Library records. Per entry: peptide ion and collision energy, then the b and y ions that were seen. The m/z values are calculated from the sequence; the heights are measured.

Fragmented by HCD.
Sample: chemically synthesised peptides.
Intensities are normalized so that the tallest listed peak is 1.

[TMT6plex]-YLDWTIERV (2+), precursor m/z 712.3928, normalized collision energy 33
BEGIN PEAKS
- 274.187, 0.210 = y2
- 393.234, 0.220 = b1
- 403.230, 0.030 = y3
- 506.318, 0.110 = b2
- 516.314, 0.030 = y4
- 617.362, 0.050 = y5
- 621.345, 1.000 = b3
- 653.853, 0.290 = b8++
- 803.441, 0.760 = y6
- 807.424, 0.090 = b4
- 908.472, 0.230 = b5
- 918.468, 0.110 = y7
- 1021.556, 0.120 = b6
- 1031.552, 0.150 = y8
- 1150.598, 0.120 = b7
END PEAKS

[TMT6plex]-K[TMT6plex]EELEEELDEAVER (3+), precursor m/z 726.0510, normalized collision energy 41
BEGIN PEAKS
- 175.119, 1.000 = y1
- 294.218, 0.100 = b1++
- 304.162, 0.120 = y2
- 358.739, 0.330 = b2++
- 403.230, 0.090 = y3
- 423.260, 0.820 = b3++
- 474.267, 0.400 = y4
- 479.802, 0.230 = b4++
- 544.324, 0.620 = b5++
- 587.428, 0.090 = b1
- 603.310, 0.930 = y5
- 608.845, 0.610 = b6++
- 673.366, 0.880 = b7++
- 716.471, 0.050 = b2
- 718.337, 0.210 = y6
- 729.908, 0.130 = b8++
- 787.422, 0.830 = b9++
- 831.421, 0.250 = y7
- 845.513, 0.120 = b3
- 851.943, 0.200 = b10++
- 958.597, 0.060 = b4
- 960.463, 0.190 = y8
- 1001.517, 0.050 = b13++
- 1087.640, 0.060 = b5
- 1089.506, 0.150 = y9
- 1216.682, 0.050 = b6
- 1218.548, 0.120 = y10
- 1331.633, 0.100 = y11
- 1460.675, 0.030 = y12
- 1589.718, 0.050 = y13
END PEAKS

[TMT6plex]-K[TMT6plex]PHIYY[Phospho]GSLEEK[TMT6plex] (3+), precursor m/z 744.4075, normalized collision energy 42
BEGIN PEAKS
- 294.218, 0.140 = b1++
- 342.744, 0.060 = b2++
- 376.276, 0.490 = y1
- 411.274, 1.000 = b3++
- 467.816, 0.400 = b4++
- 505.318, 0.250 = y2
- 549.347, 0.240 = b5++
- 587.428, 0.430 = b1
- 634.361, 0.180 = y3
- 670.862, 0.050 = b6++
- 699.373, 0.040 = b7++
- 747.445, 0.120 = y4
- 821.540, 0.100 = b3
- 834.477, 0.080 = y5
- 891.498, 0.170 = y6
- 1134.528, 0.060 = y7
- 1297.591, 0.110 = y8
END PEAKS

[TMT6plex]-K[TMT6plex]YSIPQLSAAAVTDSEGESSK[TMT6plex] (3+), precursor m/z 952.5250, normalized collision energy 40
BEGIN PEAKS
- 294.218, 0.030 = b1++
- 375.749, 0.050 = b2++
- 376.276, 0.260 = y1
- 419.265, 0.510 = b3++
- 463.308, 0.210 = y2
- 475.807, 0.590 = b4++
- 524.334, 0.090 = b5++
- 550.340, 0.400 = y3
- 587.428, 0.180 = b1
- 588.363, 1.000 = b6++
- 644.905, 0.410 = b7++
- 688.421, 0.490 = b8++
- 723.940, 0.260 = b9++
- 736.404, 0.400 = y5
- 750.491, 0.150 = b2
- 759.458, 0.230 = b10++
- 794.977, 0.060 = b11++
- 837.523, 0.510 = b3
- 865.446, 0.120 = y6
- 950.608, 0.640 = b4
- 952.478, 0.430 = y7
- 953.484, 0.150 = y17++
- 1067.505, 0.170 = y8
- 1168.553, 0.290 = y9
- 1175.719, 0.120 = b6
- 1267.621, 0.090 = y10
- 1288.803, 0.040 = b7
- 1338.659, 0.060 = y11
- 1409.696, 0.050 = y12
- 1446.872, 0.020 = b9
- 1517.909, 0.020 = b10
- 1567.765, 0.030 = y14
END PEAKS

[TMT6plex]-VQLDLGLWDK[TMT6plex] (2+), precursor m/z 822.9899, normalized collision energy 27
BEGIN PEAKS
- 329.239, 0.320 = b1
- 376.276, 1.000 = y1
- 457.297, 0.160 = b2
- 491.303, 0.200 = y2
- 570.381, 0.210 = b3
- 677.382, 0.170 = y3
- 685.408, 0.740 = b4
- 790.466, 0.320 = y4
- 798.492, 0.180 = b5
- 847.488, 0.190 = y5
- 960.572, 0.620 = y6
- 968.598, 0.190 = b7
- 1075.599, 0.150 = y7
- 1188.683, 0.110 = y8
- 1269.704, 0.370 = b9
- 1316.741, 0.200 = y9
END PEAKS

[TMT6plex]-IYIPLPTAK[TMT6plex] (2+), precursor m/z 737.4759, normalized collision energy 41
BEGIN PEAKS
- 323.210, 0.020 = y4++
- 343.254, 0.720 = b1
- 376.276, 0.210 = y1
- 447.313, 0.180 = y2
- 506.318, 1.000 = b2
- 548.361, 0.070 = y3
- 619.402, 0.350 = b3
- 645.413, 0.860 = y4
- 716.454, 0.030 = b4
- 758.497, 0.090 = y5
- 829.539, 0.050 = b5
- 855.550, 0.350 = y6
- 968.634, 0.030 = y7
- 1131.698, 0.020 = y8
END PEAKS

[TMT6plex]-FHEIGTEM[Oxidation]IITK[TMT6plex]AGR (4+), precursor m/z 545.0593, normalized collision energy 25
BEGIN PEAKS
- 257.652, 0.143 = b2++
- 322.174, 0.714 = b3++
- 378.716, 0.428 = b4++
- 381.245, 0.071 = y5++
- 407.226, 0.214 = b5++
- 437.787, 0.214 = y6++
- 457.750, 0.071 = b6++
- 494.329, 0.143 = y7++
- 512.299, 0.071 = y12+++
- 514.298, 0.214 = b2
- 522.272, 0.143 = b7++
- 567.847, 0.286 = y8++
- 595.789, 0.071 = b8++
- 632.368, 0.214 = y9++
- 643.340, 0.286 = b3
- 682.892, 0.143 = y10++
- 711.403, 1.000 = y11++
- 767.945, 0.286 = y12++
END PEAKS

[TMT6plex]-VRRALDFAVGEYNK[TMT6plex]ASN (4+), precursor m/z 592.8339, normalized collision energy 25
BEGIN PEAKS
- 133.061, 0.368 = y1
- 220.093, 0.353 = y2
- 291.130, 0.132 = y3
- 381.719, 0.015 = y5++
- 419.926, 0.029 = b9+++
- 438.933, 0.029 = b10+++
- 463.251, 0.044 = y6++
- 470.798, 0.118 = b6++
- 481.947, 0.265 = b11+++
- 536.302, 0.235 = b12+++
- 544.332, 0.029 = b7++
- 574.316, 0.353 = b13+++
- 579.851, 0.029 = b8++
- 629.385, 0.088 = b9++
- 648.388, 0.103 = y4
- 657.896, 0.059 = b10++
- 693.402, 0.985 = b14+++
- 717.081, 1.000 = b15+++
- 722.417, 0.515 = b11++
- 746.092, 0.544 = b16+++
- 762.431, 0.088 = y5
- 803.949, 0.132 = b12++
- 860.970, 0.015 = b13++
- 925.494, 0.015 = y6
END PEAKS

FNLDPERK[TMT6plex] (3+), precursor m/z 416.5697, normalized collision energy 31
BEGIN PEAKS
- 262.119, 0.070 = b2
- 266.692, 0.050 = y2++
- 376.276, 0.060 = y1
- 379.740, 1.000 = y4++
- 437.253, 0.080 = y5++
- 493.795, 0.270 = y6++
- 550.817, 0.390 = y7++
END PEAKS

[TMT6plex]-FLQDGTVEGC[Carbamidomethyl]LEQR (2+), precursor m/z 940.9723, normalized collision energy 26
BEGIN PEAKS
- 175.119, 0.410 = y1
- 303.178, 0.390 = y2
- 377.239, 0.360 = b1
- 432.220, 0.040 = y3
- 490.323, 0.280 = b2
- 545.304, 0.040 = y4
- 618.381, 0.210 = b3
- 696.315, 0.020 = y12++
- 705.335, 0.040 = y5
- 733.408, 1.000 = b4
- 762.356, 0.360 = y6
- 790.430, 0.060 = b5
- 990.546, 0.150 = b7
- 1091.515, 0.050 = y9
- 1119.588, 0.280 = b8
- 1148.536, 0.900 = y10
- 1176.610, 0.050 = b9
- 1263.563, 0.180 = y11
- 1336.641, 0.070 = b10
- 1391.622, 0.180 = y12
- 1504.706, 0.170 = y13
- 1578.767, 0.150 = b12
END PEAKS

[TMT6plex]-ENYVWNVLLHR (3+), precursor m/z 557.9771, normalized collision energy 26
BEGIN PEAKS
- 175.119, 0.102 = y1
- 269.677, 0.061 = y4++
- 312.178, 0.122 = y2
- 319.211, 0.061 = y5++
- 376.232, 0.061 = y6++
- 425.262, 0.306 = y3
- 469.272, 0.204 = y7++
- 473.256, 0.204 = b2
- 538.346, 0.633 = y4
- 636.319, 0.714 = b3
- 637.414, 0.224 = y5
- 735.387, 1.000 = b4
- 751.457, 0.449 = y6
- 921.467, 0.163 = b5
- 937.537, 0.347 = y7
- 1035.510, 0.163 = b6
- 1134.578, 0.041 = b7
END PEAKS

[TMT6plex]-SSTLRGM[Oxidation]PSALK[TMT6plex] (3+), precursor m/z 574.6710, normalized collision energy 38
BEGIN PEAKS
- 317.202, 0.173 = b1
- 372.744, 0.560 = y5++
- 376.276, 0.973 = y1
- 387.737, 0.520 = b5++
- 404.234, 0.093 = b2
- 416.248, 0.160 = b6++
- 489.360, 0.640 = y2
- 489.766, 0.107 = b7++
- 505.282, 0.387 = b3
- 560.397, 0.747 = y3
- 617.327, 0.080 = b10++
- 618.366, 0.307 = b4
- 647.429, 0.400 = y4
- 659.889, 0.053 = y10++
- 673.869, 0.053 = b11++
- 703.405, 0.040 = y11++
- 744.482, 1.000 = y5
END PEAKS

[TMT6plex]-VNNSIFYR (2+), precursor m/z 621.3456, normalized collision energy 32
BEGIN PEAKS
- 175.119, 0.850 = y1
- 329.239, 0.280 = b1
- 338.182, 0.100 = y2
- 443.282, 0.120 = b2
- 485.251, 0.080 = y3
- 557.324, 0.190 = b3
- 598.335, 0.090 = y4
- 644.357, 0.670 = b4
- 685.367, 0.100 = y5
- 757.441, 1.000 = b5
- 799.410, 0.110 = y6
- 904.509, 0.880 = b6
- 913.453, 0.720 = y7
- 1067.572, 0.380 = b7
END PEAKS

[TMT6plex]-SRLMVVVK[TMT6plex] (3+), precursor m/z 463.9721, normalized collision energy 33
BEGIN PEAKS
- 237.155, 0.220 = b2++
- 238.176, 0.040 = y2++
- 293.697, 0.060 = b3++
- 317.202, 0.020 = b1
- 359.218, 0.130 = b4++
- 376.276, 0.690 = y1
- 408.752, 0.220 = b5++
- 458.286, 0.380 = b6++
- 475.344, 1.000 = y2
- 507.820, 0.180 = b7++
- 537.357, 0.030 = y7++
- 574.413, 0.640 = y3
- 673.481, 0.180 = y4
- 717.428, 0.030 = b4
- 804.521, 0.050 = y5
- 816.496, 0.070 = b5
- 915.565, 0.070 = b6
- 917.606, 0.050 = y6
- 1014.633, 0.040 = b7
END PEAKS